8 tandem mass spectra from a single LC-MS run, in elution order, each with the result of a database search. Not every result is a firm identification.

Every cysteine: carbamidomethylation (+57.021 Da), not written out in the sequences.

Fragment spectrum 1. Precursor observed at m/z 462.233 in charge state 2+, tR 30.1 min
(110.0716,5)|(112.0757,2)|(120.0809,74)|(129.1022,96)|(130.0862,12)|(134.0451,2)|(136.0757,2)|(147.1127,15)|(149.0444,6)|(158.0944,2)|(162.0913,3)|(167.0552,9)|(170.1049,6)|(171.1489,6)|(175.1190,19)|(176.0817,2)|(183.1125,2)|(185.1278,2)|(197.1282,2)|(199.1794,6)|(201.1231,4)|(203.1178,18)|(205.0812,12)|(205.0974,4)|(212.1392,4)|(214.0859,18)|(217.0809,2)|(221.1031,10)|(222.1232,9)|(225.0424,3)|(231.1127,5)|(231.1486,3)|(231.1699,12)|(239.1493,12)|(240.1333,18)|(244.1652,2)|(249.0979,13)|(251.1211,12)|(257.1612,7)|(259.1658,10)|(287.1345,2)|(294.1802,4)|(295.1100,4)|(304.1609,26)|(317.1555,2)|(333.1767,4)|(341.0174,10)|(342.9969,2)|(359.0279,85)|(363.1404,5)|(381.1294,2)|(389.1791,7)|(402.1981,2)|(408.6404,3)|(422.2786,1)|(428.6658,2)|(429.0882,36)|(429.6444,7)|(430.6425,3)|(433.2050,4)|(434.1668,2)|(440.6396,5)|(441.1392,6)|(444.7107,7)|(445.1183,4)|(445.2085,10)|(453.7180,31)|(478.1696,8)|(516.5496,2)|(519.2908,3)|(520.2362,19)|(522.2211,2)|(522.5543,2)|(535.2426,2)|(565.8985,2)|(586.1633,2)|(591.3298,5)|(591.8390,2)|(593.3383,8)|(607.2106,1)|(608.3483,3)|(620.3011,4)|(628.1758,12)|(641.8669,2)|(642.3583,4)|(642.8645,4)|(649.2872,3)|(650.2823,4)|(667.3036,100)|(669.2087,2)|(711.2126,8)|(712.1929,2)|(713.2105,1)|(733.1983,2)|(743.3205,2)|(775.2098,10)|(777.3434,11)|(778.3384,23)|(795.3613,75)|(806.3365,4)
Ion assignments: 175.1190 = y1 +R; 304.1609 = y2 +E; 433.2050 = y3 +E; 520.2362 = y4 +S; 667.3036 = y5 +F; 795.3613 = y6 +Q; 257.1612 = b2 +KQ; 620.3011 = b5 +FSE; 158.0944 = y1-NH3; 287.1345 = y2-NH3; 649.2872 = y5-H2O; 650.2823 = y5-NH3; 777.3434 = y6-H2O; 778.3384 = y6-NH3; 389.1791 = y6-H2O(2+); 239.1493 = b2-H2O; 240.1333 = b2-NH3; 453.7180 = precursor-NH3(2+); 217.0809 = internal-SE; 120.0809 = F immonium
First choice: KQFSEER - 0.99

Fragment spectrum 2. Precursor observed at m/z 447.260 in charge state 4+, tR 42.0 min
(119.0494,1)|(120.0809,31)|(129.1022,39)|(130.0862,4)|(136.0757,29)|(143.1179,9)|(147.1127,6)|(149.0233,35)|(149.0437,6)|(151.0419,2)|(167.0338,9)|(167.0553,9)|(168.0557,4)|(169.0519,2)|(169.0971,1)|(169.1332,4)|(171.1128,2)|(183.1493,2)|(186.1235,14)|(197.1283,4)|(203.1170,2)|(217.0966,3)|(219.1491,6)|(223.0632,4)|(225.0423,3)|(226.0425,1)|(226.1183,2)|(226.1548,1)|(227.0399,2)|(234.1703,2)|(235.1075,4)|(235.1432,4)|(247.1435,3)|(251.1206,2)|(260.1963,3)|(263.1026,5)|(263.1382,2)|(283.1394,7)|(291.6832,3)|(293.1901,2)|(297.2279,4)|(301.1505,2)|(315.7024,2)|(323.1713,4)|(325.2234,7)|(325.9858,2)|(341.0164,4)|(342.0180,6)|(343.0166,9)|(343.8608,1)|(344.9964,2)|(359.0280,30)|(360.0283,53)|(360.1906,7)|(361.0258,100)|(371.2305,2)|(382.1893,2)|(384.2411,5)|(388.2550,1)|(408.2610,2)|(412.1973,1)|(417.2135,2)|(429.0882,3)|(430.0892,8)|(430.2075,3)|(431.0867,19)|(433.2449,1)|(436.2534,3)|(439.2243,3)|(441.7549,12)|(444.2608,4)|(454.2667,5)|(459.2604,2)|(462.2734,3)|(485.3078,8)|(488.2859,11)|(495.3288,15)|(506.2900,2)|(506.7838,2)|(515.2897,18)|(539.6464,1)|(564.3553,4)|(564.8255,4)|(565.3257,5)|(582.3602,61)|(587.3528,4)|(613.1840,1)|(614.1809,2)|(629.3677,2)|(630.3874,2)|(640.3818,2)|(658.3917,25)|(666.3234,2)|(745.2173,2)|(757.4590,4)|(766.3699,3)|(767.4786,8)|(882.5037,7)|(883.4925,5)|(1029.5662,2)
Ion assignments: 147.1127 = y1 +K; 260.1963 = y2 +L; 388.2550 = y3 +Q; 485.3078 = y4 +P; 582.3602 = y5 +P; 291.6832 = y5(2+); 767.4786 = y7 +GK; 384.2411 = y7(2+); 882.5037 = y8 +D; 441.7549 = y8(2+); 1029.5662 = y9 +F; 515.2897 = y9(2+); 343.8608 = y9(3+); 564.8255 = y10(2+) +V; 171.1128 = b2 +GI; 495.3288 = b5 +KPV; 658.3917 = b6 +Y; 757.4590 = b7 +V; 129.1022 = y1-H2O; 130.0862 = y1-NH3; 371.2305 = y3-NH3; 433.2449 = y8-NH3(2+); 640.3818 = b6-H2O; 143.1179 = a2; 301.1505 = internal-DGK; 323.1713 = internal-PPQ; 325.2234 = internal-KPV; 360.1906 = internal-PVY; 436.2534 = internal-PPQL; 459.2604 = internal-PVYV; 488.2859 = internal-KPVY; 120.0809 = F immonium; 136.0757 = Y immonium; 565.3257 = y10(2+) isotope
First choice: GIKPVYVFDGKPPQLK - 0.99

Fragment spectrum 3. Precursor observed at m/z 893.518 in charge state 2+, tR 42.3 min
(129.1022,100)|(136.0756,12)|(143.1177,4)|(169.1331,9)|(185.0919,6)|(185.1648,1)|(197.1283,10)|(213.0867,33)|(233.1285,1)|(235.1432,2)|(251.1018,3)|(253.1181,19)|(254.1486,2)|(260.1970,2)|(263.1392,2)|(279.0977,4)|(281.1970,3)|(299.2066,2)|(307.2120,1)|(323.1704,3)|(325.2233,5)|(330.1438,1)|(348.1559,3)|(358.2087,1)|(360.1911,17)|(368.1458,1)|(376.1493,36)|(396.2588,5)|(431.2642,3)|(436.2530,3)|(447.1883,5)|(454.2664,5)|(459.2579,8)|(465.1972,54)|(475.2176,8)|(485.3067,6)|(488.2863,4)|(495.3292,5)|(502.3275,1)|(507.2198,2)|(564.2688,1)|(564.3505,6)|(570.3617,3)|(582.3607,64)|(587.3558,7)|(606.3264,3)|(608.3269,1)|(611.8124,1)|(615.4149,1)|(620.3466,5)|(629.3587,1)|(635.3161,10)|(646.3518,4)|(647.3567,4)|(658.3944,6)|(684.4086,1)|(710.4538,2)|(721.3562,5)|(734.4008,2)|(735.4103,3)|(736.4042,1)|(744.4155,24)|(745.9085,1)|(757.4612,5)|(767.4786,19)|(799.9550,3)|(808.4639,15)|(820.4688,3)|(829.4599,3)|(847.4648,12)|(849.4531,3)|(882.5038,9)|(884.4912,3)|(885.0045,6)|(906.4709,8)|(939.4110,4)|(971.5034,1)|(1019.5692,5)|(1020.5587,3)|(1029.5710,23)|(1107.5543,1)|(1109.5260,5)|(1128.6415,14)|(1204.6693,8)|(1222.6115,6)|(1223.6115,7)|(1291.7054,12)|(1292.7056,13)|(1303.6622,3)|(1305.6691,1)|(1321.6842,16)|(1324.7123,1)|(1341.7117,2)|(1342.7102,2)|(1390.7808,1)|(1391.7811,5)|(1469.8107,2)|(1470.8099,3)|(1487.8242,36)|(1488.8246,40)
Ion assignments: 260.1970 = y2 +LK; 485.3067 = y4 +PQ; 582.3607 = y5 +P; 710.4538 = y6 +K; 767.4786 = y7 +G; 882.5038 = y8 +D; 1029.5710 = y9 +F; 1128.6415 = y10 +V; 1291.7054 = y11 +Y; 646.3518 = y11(2+); 1390.7808 = y12 +V; 1487.8242 = y13 +P; 744.4155 = y13(2+); 808.4639 = y14(2+) +K; 299.2066 = b3 +GIK; 396.2588 = b4 +P; 495.3292 = b5 +V; 658.3944 = b6 +Y; 757.4612 = b7 +V; 1204.6693 = b11; 820.4688 = b15(2+); 129.1022 = y1-H2O; 1469.8107 = y13-H2O; 1470.8099 = y13-NH3; 735.4103 = y13-H2O(2+); 799.9550 = y14-NH3(2+); 281.1970 = b3-H2O; 143.1177 = a2; 885.0045 = precursor-NH3(2+); 323.1704 = internal-PPQ; 325.2233 = internal-KPV; 360.1911 = internal-PVY; 436.2530 = internal-PPQL; 459.2579 = internal-PVYV; 488.2863 = internal-KPVY; 606.3264 = internal-PVYVF; 721.3562 = internal-PVYVFD; 136.0756 = Y immonium; 1292.7056 = y11 isotope; 1488.8246 = y13 isotope
First choice: GIKPVYVFDGKPPQLK - 0.99

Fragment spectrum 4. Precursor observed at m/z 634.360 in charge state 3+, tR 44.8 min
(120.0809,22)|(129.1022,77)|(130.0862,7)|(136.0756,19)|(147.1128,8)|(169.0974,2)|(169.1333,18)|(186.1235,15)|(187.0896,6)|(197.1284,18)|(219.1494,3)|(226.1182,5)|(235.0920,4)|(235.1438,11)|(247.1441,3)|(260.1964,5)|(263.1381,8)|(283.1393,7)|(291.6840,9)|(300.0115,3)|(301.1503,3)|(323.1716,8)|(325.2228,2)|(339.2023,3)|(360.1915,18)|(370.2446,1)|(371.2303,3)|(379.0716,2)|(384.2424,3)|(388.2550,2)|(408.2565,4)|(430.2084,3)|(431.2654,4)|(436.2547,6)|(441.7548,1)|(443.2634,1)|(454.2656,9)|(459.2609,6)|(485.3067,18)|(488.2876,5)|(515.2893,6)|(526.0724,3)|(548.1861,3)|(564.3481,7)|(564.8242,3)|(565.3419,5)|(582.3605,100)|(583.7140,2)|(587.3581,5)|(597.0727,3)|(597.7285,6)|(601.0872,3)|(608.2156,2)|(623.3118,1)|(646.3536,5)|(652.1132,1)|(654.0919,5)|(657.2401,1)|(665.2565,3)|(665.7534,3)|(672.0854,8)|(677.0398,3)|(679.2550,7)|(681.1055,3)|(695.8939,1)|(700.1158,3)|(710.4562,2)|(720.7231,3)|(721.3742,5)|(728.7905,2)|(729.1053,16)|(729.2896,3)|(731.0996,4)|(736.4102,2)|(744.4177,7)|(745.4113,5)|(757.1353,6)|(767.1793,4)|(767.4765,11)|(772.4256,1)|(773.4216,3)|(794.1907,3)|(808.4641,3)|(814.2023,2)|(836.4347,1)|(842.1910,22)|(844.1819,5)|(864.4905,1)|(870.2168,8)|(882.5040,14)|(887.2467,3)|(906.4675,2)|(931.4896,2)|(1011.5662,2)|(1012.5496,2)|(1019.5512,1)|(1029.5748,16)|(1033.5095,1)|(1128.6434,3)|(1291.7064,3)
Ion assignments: 147.1128 = y1 +K; 260.1964 = y2 +L; 388.2550 = y3 +Q; 485.3067 = y4 +P; 582.3605 = y5 +P; 291.6840 = y5(2+); 710.4562 = y6 +K; 767.4765 = y7 +G; 384.2424 = y7(2+); 882.5040 = y8 +D; 441.7548 = y8(2+); 1029.5748 = y9 +F; 515.2893 = y9(2+); 1128.6434 = y10 +V; 564.8242 = y10(2+); 1291.7064 = y11 +Y; 646.3536 = y11(2+); 695.8939 = y12(2+) +V; 744.4177 = y13(2+) +P; 808.4641 = y14(2+) +K; 773.4216 = b7; 1019.5512 = b9 +VF; 129.1022 = y1-H2O; 130.0862 = y1-NH3; 370.2446 = y3-H2O; 371.2303 = y3-NH3; 864.4905 = y8-H2O; 1011.5662 = y9-H2O; 1012.5496 = y9-NH3; 247.1441 = b5-H2O(2+); 169.1333 = internal-PV-CO; 186.1235 = internal-GK; 197.1284 = internal-PV; 226.1182 = internal-PQ; 235.1438 = internal-VY-CO; 263.1381 = internal-VY; 301.1503 = internal-DGK; 323.1716 = internal-PPQ; 325.2228 = internal-KPV; 339.2023 = internal-PQL; 360.1915 = internal-PVY; 436.2547 = internal-PPQL; 459.2609 = internal-PVYV; 488.2876 = internal-KPVY; 120.0809 = F immonium; 136.0756 = Y immonium
First choice: N(deam)GIKPVYVFDGKPPQLK - 0.60; else NGIKPVYVFDGKPPQLK picked at isotope +1 - 0.30

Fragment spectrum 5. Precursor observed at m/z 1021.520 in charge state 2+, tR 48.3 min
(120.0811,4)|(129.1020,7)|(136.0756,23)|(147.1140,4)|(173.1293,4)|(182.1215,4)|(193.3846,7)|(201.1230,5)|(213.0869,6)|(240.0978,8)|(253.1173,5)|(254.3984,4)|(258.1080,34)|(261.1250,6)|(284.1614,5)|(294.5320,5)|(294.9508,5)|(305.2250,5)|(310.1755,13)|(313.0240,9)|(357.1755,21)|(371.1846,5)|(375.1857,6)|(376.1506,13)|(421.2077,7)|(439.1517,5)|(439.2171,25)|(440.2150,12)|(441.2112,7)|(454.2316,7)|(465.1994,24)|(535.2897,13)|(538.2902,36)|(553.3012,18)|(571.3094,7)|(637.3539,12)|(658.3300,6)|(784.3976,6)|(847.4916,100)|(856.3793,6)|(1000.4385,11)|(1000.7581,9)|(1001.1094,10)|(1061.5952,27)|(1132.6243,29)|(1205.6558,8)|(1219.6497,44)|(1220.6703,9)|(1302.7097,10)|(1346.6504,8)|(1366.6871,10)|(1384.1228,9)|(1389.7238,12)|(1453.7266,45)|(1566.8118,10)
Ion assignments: 147.1140 = y1 +K; 310.1755 = y2 +Y; 439.2171 = y3 +E; 538.2902 = y4 +V; 637.3539 = y5 +V; 847.4916 = y7 +PL; 1061.5952 = y9 +DV; 1132.6243 = y10 +A; 1219.6497 = y11 +S; 1366.6871 = y12 +M(ox); 1453.7266 = y13 +S; 1566.8118 = y14 +L; 375.1857 = b4; 129.1020 = y1-H2O; 421.2077 = y3-H2O; 1389.7238 = y13-CH4SO; 258.1080 = b3-H2O; 357.1755 = b4-H2O; 571.3094 = b6-H2O; 658.3300 = b7-H2O; 173.1293 = internal-TV-CO; 201.1230 = internal-TV; 136.0756 = Y immonium
First choice: SSTVTLSM(ox)SADVPLVVEYK - 0.99

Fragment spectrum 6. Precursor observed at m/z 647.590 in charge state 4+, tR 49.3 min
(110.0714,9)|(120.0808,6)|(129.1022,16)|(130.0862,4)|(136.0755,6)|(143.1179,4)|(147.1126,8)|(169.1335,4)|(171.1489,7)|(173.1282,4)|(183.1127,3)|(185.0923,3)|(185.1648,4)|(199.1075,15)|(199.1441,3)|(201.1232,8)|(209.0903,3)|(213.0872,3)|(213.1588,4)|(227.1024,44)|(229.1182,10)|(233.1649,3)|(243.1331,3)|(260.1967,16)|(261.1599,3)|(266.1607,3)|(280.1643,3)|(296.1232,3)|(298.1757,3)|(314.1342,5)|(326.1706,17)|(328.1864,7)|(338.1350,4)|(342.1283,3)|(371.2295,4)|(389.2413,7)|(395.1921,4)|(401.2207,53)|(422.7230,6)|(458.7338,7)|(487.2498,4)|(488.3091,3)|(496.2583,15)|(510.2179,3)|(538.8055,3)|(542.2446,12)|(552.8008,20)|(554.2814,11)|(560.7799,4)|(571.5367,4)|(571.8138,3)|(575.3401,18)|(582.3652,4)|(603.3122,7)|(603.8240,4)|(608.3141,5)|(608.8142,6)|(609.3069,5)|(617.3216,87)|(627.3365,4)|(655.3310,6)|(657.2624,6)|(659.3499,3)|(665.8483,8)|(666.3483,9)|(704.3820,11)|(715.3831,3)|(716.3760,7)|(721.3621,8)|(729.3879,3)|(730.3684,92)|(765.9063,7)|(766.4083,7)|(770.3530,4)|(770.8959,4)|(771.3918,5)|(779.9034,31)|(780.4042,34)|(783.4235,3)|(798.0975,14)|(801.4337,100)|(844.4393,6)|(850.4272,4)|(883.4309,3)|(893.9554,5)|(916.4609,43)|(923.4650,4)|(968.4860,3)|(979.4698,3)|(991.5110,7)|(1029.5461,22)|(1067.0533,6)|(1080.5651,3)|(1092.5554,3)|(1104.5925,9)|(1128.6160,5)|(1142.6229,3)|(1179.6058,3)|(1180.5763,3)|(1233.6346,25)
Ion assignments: 147.1126 = y1 +K; 260.1967 = y2 +L; 389.2413 = y3 +E; 488.3091 = y4 +V; 575.3401 = y5 +S; 704.3820 = y6 +E; 801.4337 = y7 +P; 401.2207 = y7(2+); 916.4609 = y8 +D; 458.7338 = y8(2+); 1029.5461 = y9 +L; 1128.6160 = y10 +V; 266.1607 = b2 +HK; 844.4393 = b7; 422.7230 = b7(2+); 991.5110 = b8 +F; 496.2583 = b8(2+); 1104.5925 = b9 +L; 552.8008 = b9(2+); 1233.6346 = b10 +E; 617.3216 = b10(2+); 665.8483 = b11(2+) +P; 730.3684 = b12(2+) +E; 487.2498 = b12(3+); 779.9034 = b13(2+) +V; 893.9554 = b15(2+) +LD; 129.1022 = y1-H2O; 130.0862 = y1-NH3; 371.2295 = y3-H2O; 783.4235 = y7-H2O; 608.3141 = b10-H2O(2+); 608.8142 = b10-NH3(2+); 721.3621 = b12-H2O(2+); 770.8959 = b13-H2O(2+); 771.3918 = b13-NH3(2+); 185.0923 = internal-DP-CO; 185.1648 = internal-VL-CO; 199.1075 = internal-EP-CO; 201.1232 = internal-EV-CO; 209.0903 = internal-EP-H2O; 213.0872 = internal-DP; 213.1588 = internal-VL; 227.1024 = internal-EP; 229.1182 = internal-EV; 233.1649 = internal-LF-CO; 243.1331 = internal-LE; 261.1599 = internal-LF; 296.1232 = internal-PES-H2O; 314.1342 = internal-PES; 326.1706 = internal-PEV; 328.1864 = internal-VLD; 342.1283 = internal-DPE; 542.2446 = internal-PESVE; 554.2814 = internal-PEVLD; 655.3310 = internal-PESVEL; 110.0714 = H immonium; 120.0808 = F immonium; 666.3483 = b11(2+) isotope; 780.4042 = b13(2+) isotope
First choice: HKEAHQLFLEPEVLDPESVELK - 0.99

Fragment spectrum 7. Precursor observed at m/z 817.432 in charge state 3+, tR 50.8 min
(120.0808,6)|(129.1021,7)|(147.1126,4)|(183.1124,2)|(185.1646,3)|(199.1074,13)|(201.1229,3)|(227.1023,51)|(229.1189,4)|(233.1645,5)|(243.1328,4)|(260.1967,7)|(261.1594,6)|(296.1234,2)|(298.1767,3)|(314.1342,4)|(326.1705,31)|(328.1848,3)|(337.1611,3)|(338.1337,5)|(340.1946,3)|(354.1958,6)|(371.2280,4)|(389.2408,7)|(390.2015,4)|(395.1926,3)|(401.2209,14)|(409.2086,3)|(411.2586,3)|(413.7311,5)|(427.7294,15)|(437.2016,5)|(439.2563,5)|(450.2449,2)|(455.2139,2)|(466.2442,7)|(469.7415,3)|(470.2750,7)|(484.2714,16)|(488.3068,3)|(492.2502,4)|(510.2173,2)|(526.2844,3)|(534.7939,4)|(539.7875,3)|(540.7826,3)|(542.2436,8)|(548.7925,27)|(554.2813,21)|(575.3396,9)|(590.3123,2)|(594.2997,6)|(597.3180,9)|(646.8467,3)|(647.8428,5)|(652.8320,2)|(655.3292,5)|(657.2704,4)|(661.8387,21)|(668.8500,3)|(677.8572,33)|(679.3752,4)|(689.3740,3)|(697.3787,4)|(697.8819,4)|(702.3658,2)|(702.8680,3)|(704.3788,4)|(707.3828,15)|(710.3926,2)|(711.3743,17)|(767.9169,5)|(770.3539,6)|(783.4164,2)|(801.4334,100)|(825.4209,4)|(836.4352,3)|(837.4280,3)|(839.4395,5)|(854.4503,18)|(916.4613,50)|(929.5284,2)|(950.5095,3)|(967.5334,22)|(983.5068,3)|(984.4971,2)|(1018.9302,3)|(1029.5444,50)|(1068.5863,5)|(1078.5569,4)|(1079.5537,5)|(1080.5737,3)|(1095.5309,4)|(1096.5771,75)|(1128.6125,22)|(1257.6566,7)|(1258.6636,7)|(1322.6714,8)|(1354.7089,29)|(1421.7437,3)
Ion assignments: 147.1126 = y1 +K; 260.1967 = y2 +L; 389.2408 = y3 +E; 488.3068 = y4 +V; 575.3396 = y5 +S; 704.3788 = y6 +E; 801.4334 = y7 +P; 401.2209 = y7(2+); 916.4613 = y8 +D; 1029.5444 = y9 +L; 1128.6125 = y10 +V; 1257.6566 = y11 +E; 1354.7089 = y12 +P; 677.8572 = y12(2+); 466.2442 = b4; 594.2997 = b5 +Q; 707.3828 = b6 +L; 354.1958 = b6(2+); 854.4503 = b7 +F; 427.7294 = b7(2+); 967.5334 = b8 +L; 484.2714 = b8(2+); 1096.5771 = b9 +E; 548.7925 = b9(2+); 597.3180 = b10(2+) +P; 1322.6714 = b11 +E; 661.8387 = b11(2+); 1421.7437 = b12 +V; 711.3743 = b12(2+); 767.9169 = b13(2+) +L; 129.1021 = y1-H2O; 371.2280 = y3-H2O; 783.4164 = y7-H2O; 668.8500 = y12-H2O(2+); 689.3740 = b6-H2O; 836.4352 = b7-H2O; 837.4280 = b7-NH3; 950.5095 = b8-NH3; 1078.5569 = b9-H2O; 1079.5537 = b9-NH3; 539.7875 = b9-H2O(2+); 652.8320 = b11-H2O(2+); 702.3658 = b12-H2O(2+); 1068.5863 = a9; 199.1074 = internal-EP-CO; 201.1229 = internal-EV-CO; 227.1023 = internal-EP; 229.1189 = internal-EV; 233.1645 = internal-LF-CO; 243.1328 = internal-LE; 261.1594 = internal-LF; 296.1234 = internal-PES-H2O; 314.1342 = internal-PES; 326.1705 = internal-PEV; 328.1848 = internal-VLD; 337.1611 = internal-AHQ; 390.2015 = internal-FLE; 439.2563 = internal-PEVL; 450.2449 = internal-AHQL; 455.2139 = internal-EPEV; 542.2436 = internal-PESVE; 554.2813 = internal-PEVLD; 655.3292 = internal-PESVEL; 120.0808 = F immonium; 702.8680 = b12-H2O(2+) isotope; 1258.6636 = y11 isotope
First choice: KEAHQLFLEPEVLDPESVELK - 0.99

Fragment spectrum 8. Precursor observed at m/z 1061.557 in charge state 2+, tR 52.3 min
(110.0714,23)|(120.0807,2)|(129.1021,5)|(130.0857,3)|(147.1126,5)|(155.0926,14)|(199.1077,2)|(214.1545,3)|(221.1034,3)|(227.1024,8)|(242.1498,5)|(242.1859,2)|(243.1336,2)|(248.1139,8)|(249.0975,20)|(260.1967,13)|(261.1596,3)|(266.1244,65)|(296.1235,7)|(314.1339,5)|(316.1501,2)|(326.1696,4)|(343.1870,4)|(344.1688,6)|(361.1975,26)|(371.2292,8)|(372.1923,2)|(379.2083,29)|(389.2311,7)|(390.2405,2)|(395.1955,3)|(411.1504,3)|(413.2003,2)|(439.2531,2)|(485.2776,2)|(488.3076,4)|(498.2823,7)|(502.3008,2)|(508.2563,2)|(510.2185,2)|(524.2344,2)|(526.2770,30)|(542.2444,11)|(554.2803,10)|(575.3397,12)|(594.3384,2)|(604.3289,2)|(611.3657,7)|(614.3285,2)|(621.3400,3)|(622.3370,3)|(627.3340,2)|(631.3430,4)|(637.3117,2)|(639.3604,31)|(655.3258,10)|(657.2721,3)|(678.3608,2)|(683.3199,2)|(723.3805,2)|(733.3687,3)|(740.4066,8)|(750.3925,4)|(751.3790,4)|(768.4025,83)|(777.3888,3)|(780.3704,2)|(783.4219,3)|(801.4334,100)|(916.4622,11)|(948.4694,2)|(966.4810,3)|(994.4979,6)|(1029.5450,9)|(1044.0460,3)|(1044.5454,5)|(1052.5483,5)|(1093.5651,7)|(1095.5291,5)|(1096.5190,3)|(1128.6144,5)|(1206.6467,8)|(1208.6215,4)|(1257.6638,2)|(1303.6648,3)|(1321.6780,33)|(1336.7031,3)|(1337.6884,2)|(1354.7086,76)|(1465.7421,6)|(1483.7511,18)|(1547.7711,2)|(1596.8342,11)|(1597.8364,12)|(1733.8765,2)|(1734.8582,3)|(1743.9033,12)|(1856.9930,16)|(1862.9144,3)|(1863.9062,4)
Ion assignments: 147.1126 = y1 +K; 260.1967 = y2 +L; 488.3076 = y4 +VE; 575.3397 = y5 +S; 801.4334 = y7 +PE; 916.4622 = y8 +D; 1029.5450 = y9 +L; 1128.6144 = y10 +V; 1257.6638 = y11 +E; 1354.7086 = y12 +P; 1483.7511 = y13 +E; 1596.8342 = y14 +L; 1743.9033 = y15 +F; 1856.9930 = y16 +L; 266.1244 = b2 +HQ; 379.2083 = b3 +L; 526.2770 = b4 +F; 639.3604 = b5 +L; 768.4025 = b6 +E; 994.4979 = b8 +PE; 1093.5651 = b9 +V; 1206.6467 = b10 +L; 1321.6780 = b11 +D; 1547.7711 = b13 +PE; 1733.8765 = b15 +SV; 1862.9144 = b16 +E; 129.1021 = y1-H2O; 130.0857 = y1-NH3; 242.1859 = y2-H2O; 371.2292 = y3-H2O; 783.4219 = y7-H2O; 1336.7031 = y12-H2O; 1337.6884 = y12-NH3; 1465.7421 = y13-H2O; 733.3687 = y13-H2O(2+); 248.1139 = b2-H2O; 249.0975 = b2-NH3; 361.1975 = b3-H2O; 622.3370 = b5-NH3; 750.3925 = b6-H2O; 751.3790 = b6-NH3; 1303.6648 = b11-H2O; 498.2823 = a4; 611.3657 = a5; 740.4066 = a6; 1052.5483 = precursor-H2O(2+); 199.1077 = internal-EP-CO; 214.1545 = internal-QL-CO; 227.1024 = internal-EP; 242.1498 = internal-QL; 243.1336 = internal-LE; 261.1596 = internal-LF; 296.1235 = internal-PES-H2O; 314.1339 = internal-PES; 316.1501 = internal-ESV; 326.1696 = internal-PEV; 413.2003 = internal-PESV; 439.2531 = internal-PEVL; 502.3008 = internal-QLFL; 542.2444 = internal-PESVE; 554.2803 = internal-PEVLD; 655.3258 = internal-PESVEL; 110.0714 = H immonium; 120.0807 = F immonium; 1597.8364 = y14 isotope; 1863.9062 = b16 isotope
First choice: HQLFLEPEVLDPESVELK - 0.99

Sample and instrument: The origin of the sample is Homo sapiens. The peptide ions were fragmented by HCD.